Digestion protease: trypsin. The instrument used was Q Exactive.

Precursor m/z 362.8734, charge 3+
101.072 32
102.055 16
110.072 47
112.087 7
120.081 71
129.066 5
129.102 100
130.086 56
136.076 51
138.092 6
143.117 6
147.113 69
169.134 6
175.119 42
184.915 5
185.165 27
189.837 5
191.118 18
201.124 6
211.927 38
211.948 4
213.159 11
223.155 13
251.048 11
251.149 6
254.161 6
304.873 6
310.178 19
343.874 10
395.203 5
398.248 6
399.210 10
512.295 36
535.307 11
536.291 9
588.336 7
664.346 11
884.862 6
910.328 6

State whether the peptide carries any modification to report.
None.

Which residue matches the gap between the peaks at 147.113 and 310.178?
Measured gap 163.065 versus residue mass 163.063: a match to tyrosine (Y).

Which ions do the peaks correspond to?
101.072 a2, 102.055 immonium E, 110.072 immonium H, 112.087 immonium R-17, 129.066 b2, 129.102 y1-18, 130.086 y1-17, 136.076 immonium Y, 147.113 y1, 191.118 b4-17^2+, 310.178 y2, 398.248 b4, 535.307 b5, 536.291 int IRHE, 664.346 b6

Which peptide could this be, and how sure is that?
GAIRHEIYK [99%]

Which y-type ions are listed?
y1 and y2.

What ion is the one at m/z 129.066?
m/z 129.066 is b2: the first 2 residues (GA), charge 1+.